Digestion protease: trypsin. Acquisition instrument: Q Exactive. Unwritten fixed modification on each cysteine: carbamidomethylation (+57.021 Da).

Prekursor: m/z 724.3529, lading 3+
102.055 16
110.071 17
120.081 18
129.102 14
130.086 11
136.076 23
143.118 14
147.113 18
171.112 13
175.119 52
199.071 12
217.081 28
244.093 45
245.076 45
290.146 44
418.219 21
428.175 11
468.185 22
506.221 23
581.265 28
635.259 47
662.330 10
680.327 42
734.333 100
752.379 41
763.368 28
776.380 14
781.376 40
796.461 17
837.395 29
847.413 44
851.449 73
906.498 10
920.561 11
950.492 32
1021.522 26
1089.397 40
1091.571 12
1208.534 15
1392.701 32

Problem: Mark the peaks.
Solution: 102.055: immonium E, 110.071: immonium H, 143.118: a2, 171.112: b2, 175.119: y1, 290.146: y2, 506.221: y4, 635.259: y5, 734.333: y6, 847.413: y7, 950.492: b9, 1021.522: b10

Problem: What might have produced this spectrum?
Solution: GLAEHTVEIASSEIVETDDR
Assignment confidence: 99%
Another precursor seems to contribute: HTNDIVTPTDNIVEESFIK, charge 3, m/z 724.70; its peaks: 147.113: y1, 468.185: b4, 581.265: b5, 752.379: y6, 851.449: y7